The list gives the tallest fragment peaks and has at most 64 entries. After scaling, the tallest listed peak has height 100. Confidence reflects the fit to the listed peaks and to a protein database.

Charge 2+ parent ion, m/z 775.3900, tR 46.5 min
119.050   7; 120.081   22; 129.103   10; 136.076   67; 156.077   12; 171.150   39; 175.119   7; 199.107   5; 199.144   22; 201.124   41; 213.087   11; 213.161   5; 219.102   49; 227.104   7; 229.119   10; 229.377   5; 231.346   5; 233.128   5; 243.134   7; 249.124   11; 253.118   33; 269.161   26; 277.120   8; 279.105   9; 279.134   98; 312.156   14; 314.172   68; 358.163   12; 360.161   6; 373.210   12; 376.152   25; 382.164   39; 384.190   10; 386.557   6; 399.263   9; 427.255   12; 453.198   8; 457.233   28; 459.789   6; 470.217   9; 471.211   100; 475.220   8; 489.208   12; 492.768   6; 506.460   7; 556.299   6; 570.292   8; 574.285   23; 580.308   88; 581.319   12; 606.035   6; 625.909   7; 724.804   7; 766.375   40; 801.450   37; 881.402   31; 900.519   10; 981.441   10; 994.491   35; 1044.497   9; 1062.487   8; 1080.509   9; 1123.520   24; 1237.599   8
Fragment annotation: 156.08 = y1, 269.16 = y2, 384.19 = y3, 580.31 = y5, 766.38 = y7, 881.40 = y8, 994.49 = y9, 1123.52 = y10, 199.14 = b2, 314.17 = b3, 427.26 = b4, 556.30 = b5, 171.15 = a2, 399.26 = a4, 312.16 = int. PVD, 358.16 = int. DIE, 457.23 = int. VDIE
Plausible peptides:
- VVDIELN[Deamidated]GEPVDLH (high)
Precursor mass error: -1.1 ppm
Intensity explained: 37%
Cleavages seen: 10 of 13
Source protein: Phosphatidate phosphatase LPIN3 (LPIN3, Q9BQK8)
Residues whose order the peaks leave open: G8-E9, P10-V11

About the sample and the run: The sample comes from Homo sapiens. Note that fragmentation was by HCD.